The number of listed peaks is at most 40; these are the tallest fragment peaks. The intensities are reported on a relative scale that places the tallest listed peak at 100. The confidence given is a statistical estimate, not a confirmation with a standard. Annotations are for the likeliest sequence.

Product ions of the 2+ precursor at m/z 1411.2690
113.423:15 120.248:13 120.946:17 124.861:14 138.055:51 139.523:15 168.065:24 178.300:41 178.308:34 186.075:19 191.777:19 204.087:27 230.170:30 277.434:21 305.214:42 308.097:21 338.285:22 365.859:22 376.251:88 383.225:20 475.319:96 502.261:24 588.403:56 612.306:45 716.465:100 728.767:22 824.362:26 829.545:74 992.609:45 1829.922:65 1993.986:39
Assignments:
* 1829.922 = y16+
* 376.251 = b1+
* 475.319 = b2+
* 588.403 = b3+
* 716.465 = b4+
* 829.545 = b5+
* 992.609 = b6+
* 305.214 = tag ion
Suggested sequence: [TMTpro]-AVLQLYPENSEQLELITTQATR
Confidence: 0.90
Modifications: a TMTpro tag on the N-terminus | Monoisotopic mass: 2820.5194 Da | Error: +1.4 ppm | Backbone bonds with an ion: 6 of 21 | Protein: 18S rRNA (guanine-N(7))-methyltransferase (Bud23, Q9CY21) | Protein positions: 159-180 | Order not shown by the fragments: P7-R22

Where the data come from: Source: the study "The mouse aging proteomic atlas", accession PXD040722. Sample species: Mus musculus. Proteomic atlas of aging across eight mouse tissues (aorta, brain, heart, kidney, liver, lung, gastrocnemius muscle, abdominal skin) from male mice aged 6, 15, 24 and 30 months, with 4 biological replicates per age. Whole-tissue lysates and, for five tissues, a low-soluble protein-enriched fraction were analysed with TMT16plex labelling, so each multiplexed run combines all ages. Sample details: strain: C57BL/6J; genotype: wild type; mixed in run: ages 6, 15, 24 and 30 months. The enzyme used for digestion was trypsin. Run on Orbitrap Fusion Lumos.